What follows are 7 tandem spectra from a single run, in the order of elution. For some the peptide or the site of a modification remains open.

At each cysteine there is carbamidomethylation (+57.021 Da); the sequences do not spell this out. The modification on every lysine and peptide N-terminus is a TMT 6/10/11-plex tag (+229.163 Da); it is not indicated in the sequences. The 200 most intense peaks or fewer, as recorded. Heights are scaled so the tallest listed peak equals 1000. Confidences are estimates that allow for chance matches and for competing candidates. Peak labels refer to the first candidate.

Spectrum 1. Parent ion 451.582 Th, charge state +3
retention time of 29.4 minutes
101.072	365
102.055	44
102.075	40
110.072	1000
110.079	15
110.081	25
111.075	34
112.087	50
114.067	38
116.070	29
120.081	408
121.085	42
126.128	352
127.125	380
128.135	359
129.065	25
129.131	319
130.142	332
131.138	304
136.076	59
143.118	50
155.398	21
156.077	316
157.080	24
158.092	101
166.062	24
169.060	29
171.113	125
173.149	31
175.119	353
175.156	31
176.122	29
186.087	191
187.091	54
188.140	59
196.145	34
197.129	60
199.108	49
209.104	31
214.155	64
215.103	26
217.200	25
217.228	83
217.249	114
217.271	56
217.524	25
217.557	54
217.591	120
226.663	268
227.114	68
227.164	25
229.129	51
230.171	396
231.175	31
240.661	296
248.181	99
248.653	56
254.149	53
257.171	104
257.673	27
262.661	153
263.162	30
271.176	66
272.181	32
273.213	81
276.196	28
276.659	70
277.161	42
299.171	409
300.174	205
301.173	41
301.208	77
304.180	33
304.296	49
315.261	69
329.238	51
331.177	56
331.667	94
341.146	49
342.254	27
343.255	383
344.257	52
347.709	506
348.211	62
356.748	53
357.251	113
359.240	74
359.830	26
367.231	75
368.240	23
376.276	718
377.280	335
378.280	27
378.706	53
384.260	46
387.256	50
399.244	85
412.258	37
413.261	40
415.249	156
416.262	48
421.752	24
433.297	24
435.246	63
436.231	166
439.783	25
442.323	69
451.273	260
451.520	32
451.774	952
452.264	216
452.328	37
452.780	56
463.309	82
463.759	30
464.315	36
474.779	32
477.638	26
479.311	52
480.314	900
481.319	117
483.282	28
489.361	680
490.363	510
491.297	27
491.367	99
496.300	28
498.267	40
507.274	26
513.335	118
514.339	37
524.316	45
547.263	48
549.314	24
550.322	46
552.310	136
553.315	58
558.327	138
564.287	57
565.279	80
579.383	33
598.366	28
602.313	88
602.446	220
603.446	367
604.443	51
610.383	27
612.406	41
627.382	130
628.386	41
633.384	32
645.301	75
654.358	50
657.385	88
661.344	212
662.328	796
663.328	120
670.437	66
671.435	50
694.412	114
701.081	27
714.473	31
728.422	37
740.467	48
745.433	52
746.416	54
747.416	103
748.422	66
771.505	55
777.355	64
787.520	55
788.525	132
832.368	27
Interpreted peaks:
imm(H)	110.07
y6 2+	299.17
imm(F)	120.08
whole tag	230.17
reporter ion	127.13
imm(Q)	101.07
reporter ion	128.14
reporter ion	126.13
reporter ion	130.14
reporter ion	129.13
y1	156.08
reporter ion	131.14
b2	415.25
b3	552.31
b3 2+	276.66
y2	227.11
b6 2+	435.25
b3 M+1	553.32
b5 2+	378.71
a2	387.26
y7	654.36
a3	524.32
b3 2+ M+1	277.16
imm(F) M+1	121.09
imm(Q) M+1	102.08
b8-H2O 2+	498.27
imm(H) M+1	111.08
y2-H2O	209.10
whole tag M+1	231.18
b7 2+	463.76
b8 2+	507.27
y1 M+1	157.08
Assignment: GQHFGLGSLAH - 35%

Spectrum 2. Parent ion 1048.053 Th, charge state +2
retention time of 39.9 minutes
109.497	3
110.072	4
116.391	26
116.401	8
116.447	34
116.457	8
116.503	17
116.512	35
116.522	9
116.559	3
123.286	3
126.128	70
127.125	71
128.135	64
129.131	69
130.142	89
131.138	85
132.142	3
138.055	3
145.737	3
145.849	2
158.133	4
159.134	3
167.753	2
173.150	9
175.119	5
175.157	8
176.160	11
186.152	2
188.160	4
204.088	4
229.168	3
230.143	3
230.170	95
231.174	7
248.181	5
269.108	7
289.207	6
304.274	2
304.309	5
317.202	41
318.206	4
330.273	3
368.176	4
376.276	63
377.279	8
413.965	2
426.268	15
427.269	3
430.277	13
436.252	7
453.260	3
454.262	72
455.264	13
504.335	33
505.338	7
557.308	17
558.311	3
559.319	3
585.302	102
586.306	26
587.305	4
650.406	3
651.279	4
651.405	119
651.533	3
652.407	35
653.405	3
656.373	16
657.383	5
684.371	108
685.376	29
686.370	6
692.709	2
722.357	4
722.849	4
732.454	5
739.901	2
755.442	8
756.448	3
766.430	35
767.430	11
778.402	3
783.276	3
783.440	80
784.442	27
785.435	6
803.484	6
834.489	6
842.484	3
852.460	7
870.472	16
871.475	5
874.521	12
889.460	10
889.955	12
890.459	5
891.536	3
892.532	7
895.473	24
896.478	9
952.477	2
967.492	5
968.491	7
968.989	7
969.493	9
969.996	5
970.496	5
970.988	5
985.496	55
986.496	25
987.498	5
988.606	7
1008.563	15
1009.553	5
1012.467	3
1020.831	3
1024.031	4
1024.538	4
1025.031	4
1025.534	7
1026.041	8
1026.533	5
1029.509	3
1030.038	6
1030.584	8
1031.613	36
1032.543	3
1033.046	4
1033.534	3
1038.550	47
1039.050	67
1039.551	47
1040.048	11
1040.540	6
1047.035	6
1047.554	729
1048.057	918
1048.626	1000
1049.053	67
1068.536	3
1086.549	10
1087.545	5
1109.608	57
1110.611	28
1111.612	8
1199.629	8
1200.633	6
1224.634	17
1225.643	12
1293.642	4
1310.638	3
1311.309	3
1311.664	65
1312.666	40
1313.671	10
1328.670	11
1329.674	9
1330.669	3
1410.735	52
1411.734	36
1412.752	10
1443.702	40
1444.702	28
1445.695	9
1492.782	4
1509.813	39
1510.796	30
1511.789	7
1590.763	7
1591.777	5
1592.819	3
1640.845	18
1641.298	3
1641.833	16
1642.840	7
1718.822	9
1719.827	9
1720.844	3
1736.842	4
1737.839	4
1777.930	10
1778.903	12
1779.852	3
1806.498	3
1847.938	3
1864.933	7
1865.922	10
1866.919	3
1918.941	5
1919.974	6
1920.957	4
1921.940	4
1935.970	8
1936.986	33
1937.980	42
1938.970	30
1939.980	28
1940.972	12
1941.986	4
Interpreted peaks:
precursor 2+ M+1	1048.06
precursor 2+	1047.55
y3	651.41
b4	684.37
b3	585.30
whole tag	230.17
reporter ion	130.14
reporter ion	131.14
b5	783.44
b2	454.26
reporter ion	127.13
reporter ion	126.13
reporter ion	129.13
precursor-H2O 2+ M+1	1039.05
y9	1311.66
reporter ion	128.14
y1	376.28
y7	1109.61
b7	985.50
y10	1410.74
precursor-H2O 2+	1038.55
precursor-H2O 2+ M+2	1039.55
b1	317.20
b11	1443.70
y9 M+1	1312.67
y11	1509.81
y10 M+1	1411.73
y3 M+1	652.41
y4	766.43
y2	504.34
b4 M+1	685.38
b11 M+1	1444.70
y7 M+1	1110.61
b5 M+1	784.44
b3 M+1	586.31
b7 M+1	986.50
y5	895.47
y12	1640.85
a3	557.31
y8	1224.63
b6	870.47
a4	656.37
y6	1008.56
a2	426.27
b2 M+1	455.26
y13 2+ M+1	889.96
y8 M+1	1225.64
b10	1328.67
y4 M+1	767.43
precursor-H2O 2+ M+3	1040.05
b8	1086.55
y9 M+2	1313.67
y13 2+	889.46
y5 M+1	896.48
b11 M+2	1445.70
b13 M+1	1719.83
b10 M+1	1329.67
b13	1718.82
b7-H2O M+2	969.49
b9	1199.63
y7 M+2	1111.61
y1 M+1	377.28
a5	755.44
b6-H2O	852.46
b7-H2O M+1	968.49
HM internal	269.11
b12	1590.76
b2-H2O	436.25
y2 M+1	505.34
whole tag M+1	231.17
a1	289.21
b9 M+1	1200.63
b8 M+1	1087.55
b7 M+2	987.50
b6 M+1	871.48
y13 2+ M+2	890.46
b12 M+1	1591.78
b7-H2O M+3	970.50
b7-H2O	967.49
b3 M+2	587.31
imm(H)	110.07
HMV internal	368.18
b1 M+1	318.21
b11 2+	722.36
y11-NH3	1492.78
b13 M+2	1720.84
a2 M+1	427.27
b8-H2O	1068.54
a5 M+1	756.45
reporter ion M+1	132.14
y3 M+2	653.41
a3 M+1	558.31
b10 M+2	1330.67
Assignment: SHMVVSDTLEDFQK as its M+1 isotope - 99%
Share of listed intensity explained: 69%
Order taken from the database: none

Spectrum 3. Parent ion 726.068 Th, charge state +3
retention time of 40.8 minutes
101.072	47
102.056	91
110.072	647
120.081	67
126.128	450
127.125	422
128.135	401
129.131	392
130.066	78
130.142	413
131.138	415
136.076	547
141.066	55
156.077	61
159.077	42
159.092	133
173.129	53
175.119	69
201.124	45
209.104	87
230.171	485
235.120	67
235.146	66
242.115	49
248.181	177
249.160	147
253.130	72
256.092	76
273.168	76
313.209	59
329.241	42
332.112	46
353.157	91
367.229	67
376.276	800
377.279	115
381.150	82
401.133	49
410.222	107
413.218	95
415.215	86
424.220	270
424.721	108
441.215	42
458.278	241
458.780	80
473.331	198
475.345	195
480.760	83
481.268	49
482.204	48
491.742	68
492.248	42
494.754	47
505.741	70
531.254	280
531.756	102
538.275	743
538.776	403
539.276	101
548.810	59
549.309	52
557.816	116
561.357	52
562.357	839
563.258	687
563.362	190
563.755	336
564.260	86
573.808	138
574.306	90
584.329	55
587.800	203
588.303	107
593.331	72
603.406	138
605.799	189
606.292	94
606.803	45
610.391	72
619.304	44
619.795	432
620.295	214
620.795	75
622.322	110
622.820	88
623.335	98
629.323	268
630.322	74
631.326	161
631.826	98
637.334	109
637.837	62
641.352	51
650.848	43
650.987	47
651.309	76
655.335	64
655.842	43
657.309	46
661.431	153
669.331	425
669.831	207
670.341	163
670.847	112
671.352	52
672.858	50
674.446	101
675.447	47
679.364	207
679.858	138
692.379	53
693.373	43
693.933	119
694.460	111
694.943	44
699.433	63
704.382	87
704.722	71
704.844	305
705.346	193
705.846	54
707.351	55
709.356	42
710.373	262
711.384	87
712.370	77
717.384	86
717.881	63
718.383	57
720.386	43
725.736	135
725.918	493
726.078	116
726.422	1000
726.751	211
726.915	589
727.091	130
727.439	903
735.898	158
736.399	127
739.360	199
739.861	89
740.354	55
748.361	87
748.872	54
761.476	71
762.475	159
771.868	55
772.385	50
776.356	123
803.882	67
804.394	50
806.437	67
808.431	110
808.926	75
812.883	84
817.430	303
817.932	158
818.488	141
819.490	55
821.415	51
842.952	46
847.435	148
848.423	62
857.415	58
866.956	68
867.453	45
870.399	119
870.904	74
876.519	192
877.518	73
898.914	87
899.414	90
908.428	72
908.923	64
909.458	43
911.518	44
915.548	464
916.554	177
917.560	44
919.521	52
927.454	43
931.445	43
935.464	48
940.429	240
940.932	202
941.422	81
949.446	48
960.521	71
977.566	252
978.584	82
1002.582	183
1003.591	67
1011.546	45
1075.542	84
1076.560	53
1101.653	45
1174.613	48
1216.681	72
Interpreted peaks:
y1	376.28
b7 2+	538.28
imm(H)	110.07
imm(Y)	136.08
whole tag	230.17
y7	915.55
reporter ion	126.13
reporter ion	127.13
reporter ion	131.14
reporter ion	130.14
b7 2+ M+1	538.78
reporter ion	128.14
reporter ion	129.13
b5 2+	424.22
b4	710.37
y7 2+	458.28
y2	475.35
y8	1002.58
y7 M+1	916.55
b9 2+	631.33
b5	847.44
y6	818.49
y3	603.41
y1 M+1	377.28
b9-H2O 2+	622.32
b5 2+ M+1	424.72
b7 2+ M+2	539.28
y4	674.45
b9 2+ M+1	631.83
b3	623.34
b9-H2O 2+ M+1	622.82
b5-H2O 2+	415.22
b7	1075.54
b6 2+	480.76
y7 2+ M+1	458.78
y10	1216.68
y5	761.48
b6	960.52
y8 M+1	1003.59
imm(F)	120.08
b1	313.21
y6 M+1	819.49
SPG internal	242.12
b8	1174.61
imm(Q)	101.07
y4 M+1	675.45
y9	1101.65
y7 M+2	917.56
precursor-NH3 3+	720.39
Assignment: T(-18.01)YFSHIDVSPGSAQVK - 85%
Share of listed intensity explained: 35%
Order taken from the database: Y2-F3

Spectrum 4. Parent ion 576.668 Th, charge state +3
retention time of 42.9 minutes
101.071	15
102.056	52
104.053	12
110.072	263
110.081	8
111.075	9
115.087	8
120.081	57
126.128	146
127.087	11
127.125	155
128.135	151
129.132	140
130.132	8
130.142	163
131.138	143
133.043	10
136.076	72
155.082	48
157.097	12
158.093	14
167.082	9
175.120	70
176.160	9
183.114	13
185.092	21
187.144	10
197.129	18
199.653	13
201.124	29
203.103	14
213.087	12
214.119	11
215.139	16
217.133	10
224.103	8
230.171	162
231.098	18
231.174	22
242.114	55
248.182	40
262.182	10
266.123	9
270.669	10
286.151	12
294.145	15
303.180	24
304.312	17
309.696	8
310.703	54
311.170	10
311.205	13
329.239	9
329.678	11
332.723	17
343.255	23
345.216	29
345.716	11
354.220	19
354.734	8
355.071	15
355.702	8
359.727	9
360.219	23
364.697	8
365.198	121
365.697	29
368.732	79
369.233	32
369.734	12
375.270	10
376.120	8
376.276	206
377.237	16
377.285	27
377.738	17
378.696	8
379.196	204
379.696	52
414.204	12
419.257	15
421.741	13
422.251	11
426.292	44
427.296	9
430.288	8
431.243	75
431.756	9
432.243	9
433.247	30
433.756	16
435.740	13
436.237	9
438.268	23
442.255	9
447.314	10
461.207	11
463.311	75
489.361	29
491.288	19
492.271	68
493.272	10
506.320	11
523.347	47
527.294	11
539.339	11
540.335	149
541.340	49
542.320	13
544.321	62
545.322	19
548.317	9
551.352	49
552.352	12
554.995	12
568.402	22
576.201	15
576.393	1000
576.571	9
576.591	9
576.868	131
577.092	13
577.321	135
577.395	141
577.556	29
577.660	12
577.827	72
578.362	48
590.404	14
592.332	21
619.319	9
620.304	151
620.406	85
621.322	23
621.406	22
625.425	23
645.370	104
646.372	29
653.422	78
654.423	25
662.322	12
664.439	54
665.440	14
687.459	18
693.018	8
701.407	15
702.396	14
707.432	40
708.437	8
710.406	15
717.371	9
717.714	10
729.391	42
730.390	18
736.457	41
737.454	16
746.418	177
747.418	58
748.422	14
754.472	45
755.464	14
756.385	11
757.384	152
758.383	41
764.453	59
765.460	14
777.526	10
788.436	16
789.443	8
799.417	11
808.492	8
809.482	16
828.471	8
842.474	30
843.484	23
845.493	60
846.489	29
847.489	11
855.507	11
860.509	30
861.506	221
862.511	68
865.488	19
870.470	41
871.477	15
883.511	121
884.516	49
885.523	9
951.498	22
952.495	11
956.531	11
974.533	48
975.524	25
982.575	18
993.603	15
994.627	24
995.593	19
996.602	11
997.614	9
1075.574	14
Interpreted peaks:
y6	746.42
reporter ion	130.14
whole tag	230.17
reporter ion	127.13
reporter ion	128.14
b3	540.34
reporter ion	126.13
reporter ion	131.14
reporter ion	129.13
b6	883.51
y6-NH3 2+	365.20
y5	645.37
b4	653.42
y3	431.24
y1	175.12
y4	544.32
y7	845.49
y6 M+1	747.42
imm(E)	102.06
b3 M+1	541.34
b6 M+1	884.52
y8	974.53
b5	754.47
b2	426.29
y6-NH3	729.39
b5-H2O	736.46
y6-NH3 2+ M+1	365.70
y7 M+1	846.49
y5 M+1	646.37
b4 M+1	654.42
y2	303.18
a4	625.43
whole tag M+1	231.17
y4 M+1	545.32
b6-H2O	865.49
b7	982.58
y6-NH3 M+1	730.39
b5-H2O M+1	737.45
imm(Q)	101.07
y1-NH3	158.09
y9	1075.57
y6 M+2	748.42
y2-NH3	286.15
y3-NH3	414.20
y7 M+2	847.49
y8-H2O	956.53
y4-NH3	527.29
b6 M+2	885.52
b2 M+1	427.30
y3 M+1	432.24
reporter ion	130.13
y7-NH3	828.47
Assignment: PVNLTEVTTLQQR - 99%
Share of listed intensity explained: 35%
Order taken from the database: P1-V2

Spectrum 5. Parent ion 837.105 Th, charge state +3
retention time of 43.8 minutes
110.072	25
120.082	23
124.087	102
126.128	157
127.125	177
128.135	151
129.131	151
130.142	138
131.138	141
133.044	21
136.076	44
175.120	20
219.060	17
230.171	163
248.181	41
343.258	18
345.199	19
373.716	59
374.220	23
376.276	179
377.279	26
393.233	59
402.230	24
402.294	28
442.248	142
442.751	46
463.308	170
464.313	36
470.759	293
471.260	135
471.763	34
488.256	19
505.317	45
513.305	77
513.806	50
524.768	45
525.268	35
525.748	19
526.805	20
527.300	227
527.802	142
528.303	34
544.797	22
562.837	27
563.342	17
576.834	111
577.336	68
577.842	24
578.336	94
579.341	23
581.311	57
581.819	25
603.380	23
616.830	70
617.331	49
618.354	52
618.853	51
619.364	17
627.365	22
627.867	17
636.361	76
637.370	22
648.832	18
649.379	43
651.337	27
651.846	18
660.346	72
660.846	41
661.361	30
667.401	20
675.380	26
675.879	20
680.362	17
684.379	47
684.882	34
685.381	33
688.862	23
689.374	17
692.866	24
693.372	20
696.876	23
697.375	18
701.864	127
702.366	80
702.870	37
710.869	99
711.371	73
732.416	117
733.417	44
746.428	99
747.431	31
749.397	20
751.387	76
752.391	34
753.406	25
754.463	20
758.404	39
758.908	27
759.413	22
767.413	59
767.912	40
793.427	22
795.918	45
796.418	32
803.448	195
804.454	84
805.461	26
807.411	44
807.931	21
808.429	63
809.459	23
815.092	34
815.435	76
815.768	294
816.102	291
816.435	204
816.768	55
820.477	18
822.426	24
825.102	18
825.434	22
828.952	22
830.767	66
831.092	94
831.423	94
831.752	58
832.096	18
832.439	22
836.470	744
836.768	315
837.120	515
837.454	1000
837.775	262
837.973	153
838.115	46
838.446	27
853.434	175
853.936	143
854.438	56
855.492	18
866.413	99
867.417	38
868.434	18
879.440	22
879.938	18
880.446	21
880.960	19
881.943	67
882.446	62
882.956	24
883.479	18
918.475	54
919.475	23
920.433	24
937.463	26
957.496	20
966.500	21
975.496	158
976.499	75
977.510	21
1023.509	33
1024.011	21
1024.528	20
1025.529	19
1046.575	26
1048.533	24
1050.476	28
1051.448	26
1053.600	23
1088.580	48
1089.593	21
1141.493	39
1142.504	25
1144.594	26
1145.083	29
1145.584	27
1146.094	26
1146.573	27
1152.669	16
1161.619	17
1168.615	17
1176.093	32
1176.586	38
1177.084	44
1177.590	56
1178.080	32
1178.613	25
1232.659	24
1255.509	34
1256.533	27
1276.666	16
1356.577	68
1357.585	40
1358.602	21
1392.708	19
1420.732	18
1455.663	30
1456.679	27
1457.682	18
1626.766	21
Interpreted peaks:
precursor 3+	836.77
b5-NH3 M+1	816.44
y6	803.45
y1	376.28
reporter ion	127.13
b14 2+	853.43
y2	463.31
whole tag	230.17
y8	975.50
reporter ion	126.13
reporter ion	129.13
reporter ion	128.14
b14 2+ M+1	853.94
reporter ion	131.14
reporter ion	130.14
b11-H2O 2+	701.86
b11 2+	710.87
y5	746.43
y3	578.34
y6 M+1	804.45
b11-H2O 2+ M+1	702.37
b5-NH3	815.44
y8 M+1	976.50
b11 2+ M+1	711.37
b10 2+	660.35
b9 2+	616.83
b15 2+	881.94
precursor-H2O 3+	830.77
b15 2+ M+1	882.45
y5 2+	373.72
b12 2+	767.41
b8 2+	581.31
b14 2+ M+2	854.44
y7	918.48
b9 2+ M+1	617.33
y9	1088.58
b7 2+	524.77
b13 2+	795.92
y4	649.38
b10 2+ M+1	660.85
b12 2+ M+1	767.91
b12-H2O 2+	758.40
b11-H2O 2+ M+2	702.87
y2 M+1	464.31
b7 2+ M+1	525.27
b18 2+	1023.51
b13 2+ M+1	796.42
y5 M+1	747.43
b10-H2O 2+	651.34
b12-H2O 2+ M+1	758.91
y1 M+1	377.28
y6 M+2	805.46
b8-NH3	1144.59
b9	1232.66
y6 2+	402.23
b7	1048.53
y3 M+1	579.34
y7 M+1	919.48
imm(F)	120.08
y5 2+ M+1	374.22
y9 2+	544.80
b12-H2O 2+ M+2	759.41
b18 2+ M+1	1024.01
y8 M+2	977.51
y8-H2O	957.50
y8 2+	488.26
b1	345.20
b11	1420.73
b8	1161.62
y11	1276.67
Assignment: DRPSFSEIASTLGDGPADSK as its M+1 isotope - 99%
Share of listed intensity explained: 38%
Order taken from the database: R2-E7

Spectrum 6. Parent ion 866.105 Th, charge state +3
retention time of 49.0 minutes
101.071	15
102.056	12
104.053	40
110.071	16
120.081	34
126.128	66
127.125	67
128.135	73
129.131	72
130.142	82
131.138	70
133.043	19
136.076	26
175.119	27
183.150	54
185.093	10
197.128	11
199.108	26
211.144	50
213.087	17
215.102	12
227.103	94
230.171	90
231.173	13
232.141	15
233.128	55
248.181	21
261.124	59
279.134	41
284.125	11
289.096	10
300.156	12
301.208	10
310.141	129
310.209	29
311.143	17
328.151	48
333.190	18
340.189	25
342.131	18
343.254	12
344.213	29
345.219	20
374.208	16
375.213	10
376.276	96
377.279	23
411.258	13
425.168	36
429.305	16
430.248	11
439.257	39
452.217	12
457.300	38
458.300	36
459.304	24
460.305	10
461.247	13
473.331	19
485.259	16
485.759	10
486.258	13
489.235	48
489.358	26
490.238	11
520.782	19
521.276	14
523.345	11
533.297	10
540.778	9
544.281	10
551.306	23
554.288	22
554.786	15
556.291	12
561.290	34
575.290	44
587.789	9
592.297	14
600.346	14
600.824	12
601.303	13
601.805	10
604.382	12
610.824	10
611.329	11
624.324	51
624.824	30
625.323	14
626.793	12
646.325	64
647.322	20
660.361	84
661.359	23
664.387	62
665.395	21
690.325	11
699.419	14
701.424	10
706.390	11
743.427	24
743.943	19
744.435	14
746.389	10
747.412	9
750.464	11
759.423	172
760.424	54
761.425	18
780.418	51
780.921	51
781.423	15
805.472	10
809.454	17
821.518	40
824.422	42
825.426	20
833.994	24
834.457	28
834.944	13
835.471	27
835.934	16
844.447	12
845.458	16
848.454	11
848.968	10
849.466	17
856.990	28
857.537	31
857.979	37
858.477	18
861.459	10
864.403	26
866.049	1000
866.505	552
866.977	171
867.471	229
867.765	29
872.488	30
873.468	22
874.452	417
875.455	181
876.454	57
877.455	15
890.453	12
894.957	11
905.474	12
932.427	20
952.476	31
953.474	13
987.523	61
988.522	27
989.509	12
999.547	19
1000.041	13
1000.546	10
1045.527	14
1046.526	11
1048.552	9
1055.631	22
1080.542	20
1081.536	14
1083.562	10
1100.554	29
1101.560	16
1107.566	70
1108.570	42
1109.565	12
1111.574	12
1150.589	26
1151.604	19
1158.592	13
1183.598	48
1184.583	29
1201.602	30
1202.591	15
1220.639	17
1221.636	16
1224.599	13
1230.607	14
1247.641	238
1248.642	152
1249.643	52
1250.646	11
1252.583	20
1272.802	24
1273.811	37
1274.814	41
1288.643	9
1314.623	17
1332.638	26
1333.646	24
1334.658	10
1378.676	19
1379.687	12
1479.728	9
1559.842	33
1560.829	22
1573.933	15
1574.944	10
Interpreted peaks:
b6	874.45
y11	1247.64
b6 M+1	875.46
b5	759.42
y11 M+1	1248.64
PET-H2O internal	310.14
whole tag	230.17
b4	660.36
reporter ion	130.14
reporter ion	128.14
reporter ion	129.13
reporter ion	131.14
reporter ion	127.13
reporter ion	126.13
y6	646.33
y9	987.52
b6 M+2	876.45
b5 M+1	760.42
y11 M+2	1249.64
y11 2+	624.32
PET internal	328.15
b9-H2O	1183.60
PYLD internal	489.24
y5	575.29
imm(M)	104.05
b3	561.29
b9	1201.60
y11 2+ M+1	624.82
b8	1100.55
y1	175.12
y9 M+1	988.52
imm(Y)	136.08
y10	1150.59
b4 M+1	661.36
y6 M+1	647.32
y3	333.19
DPE internal	342.13
b5 M+2	761.43
PET-H2O internal M+1	311.14
b8 M+1	1101.56
PYL internal	374.21
y9-H2O 2+	485.26
imm(Q)	101.07
y2	232.14
b6 M+3	877.46
y11 2+ M+2	625.32
y11-NH3	1230.61
whole tag M+1	231.17
y4	461.25
imm(E)	102.06
DIA internal	300.16
y11 M+3	1250.65
b2	430.25
PYLD internal M+1	490.24
b1	301.21
y9-H2O 2+ M+1	485.76
a3	533.30
Assignment: AEMVVDPETM(+15.99)PYLDIANQTGR as its M+1 isotope - 85%
Share of listed intensity explained: 38%
Order taken from the database: P7-E8, L13-I15

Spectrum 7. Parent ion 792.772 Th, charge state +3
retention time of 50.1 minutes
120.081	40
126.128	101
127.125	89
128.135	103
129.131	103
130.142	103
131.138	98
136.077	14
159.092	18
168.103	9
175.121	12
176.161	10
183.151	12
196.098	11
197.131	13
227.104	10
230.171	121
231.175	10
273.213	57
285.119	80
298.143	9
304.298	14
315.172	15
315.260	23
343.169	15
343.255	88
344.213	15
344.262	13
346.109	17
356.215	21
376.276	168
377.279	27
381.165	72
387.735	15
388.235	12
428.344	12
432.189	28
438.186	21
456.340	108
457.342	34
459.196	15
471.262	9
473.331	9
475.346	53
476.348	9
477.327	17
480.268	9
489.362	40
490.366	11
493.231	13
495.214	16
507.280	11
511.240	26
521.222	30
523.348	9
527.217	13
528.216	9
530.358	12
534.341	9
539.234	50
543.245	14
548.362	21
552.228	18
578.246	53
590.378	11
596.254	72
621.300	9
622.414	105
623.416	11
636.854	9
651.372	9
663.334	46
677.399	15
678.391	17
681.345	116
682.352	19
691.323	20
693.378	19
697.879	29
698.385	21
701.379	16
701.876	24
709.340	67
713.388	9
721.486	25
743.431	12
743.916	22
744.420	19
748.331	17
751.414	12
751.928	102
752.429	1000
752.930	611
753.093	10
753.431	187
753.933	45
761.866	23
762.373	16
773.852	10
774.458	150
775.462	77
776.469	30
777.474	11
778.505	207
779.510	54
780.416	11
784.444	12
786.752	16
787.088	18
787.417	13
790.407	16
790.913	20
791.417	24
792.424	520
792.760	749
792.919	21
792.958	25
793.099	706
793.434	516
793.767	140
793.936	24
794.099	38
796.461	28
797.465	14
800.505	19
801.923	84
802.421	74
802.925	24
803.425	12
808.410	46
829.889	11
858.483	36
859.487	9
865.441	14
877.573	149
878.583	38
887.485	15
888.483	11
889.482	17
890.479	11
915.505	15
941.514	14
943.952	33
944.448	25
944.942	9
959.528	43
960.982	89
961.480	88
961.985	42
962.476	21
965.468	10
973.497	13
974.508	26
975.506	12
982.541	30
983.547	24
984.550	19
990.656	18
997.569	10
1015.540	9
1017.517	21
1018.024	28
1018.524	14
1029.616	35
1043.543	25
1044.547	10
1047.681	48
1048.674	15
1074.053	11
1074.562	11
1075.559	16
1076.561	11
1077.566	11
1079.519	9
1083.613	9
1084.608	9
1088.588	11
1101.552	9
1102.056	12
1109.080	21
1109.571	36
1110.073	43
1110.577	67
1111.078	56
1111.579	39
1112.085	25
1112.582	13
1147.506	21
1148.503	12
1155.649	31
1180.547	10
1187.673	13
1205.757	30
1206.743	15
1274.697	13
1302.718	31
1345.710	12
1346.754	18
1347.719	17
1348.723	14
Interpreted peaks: no assignments
Assignment: no peptide assigned

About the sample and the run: This sample is of Rattus norvegicus origin. Experimental condition: material: adenohypophysis; multiplexed conditions: negative control and GnRH (gonadorelin) treated. Peptides were produced with trypsin as the protease. MS2 spectra: HCD, acquired on Q Exactive HF.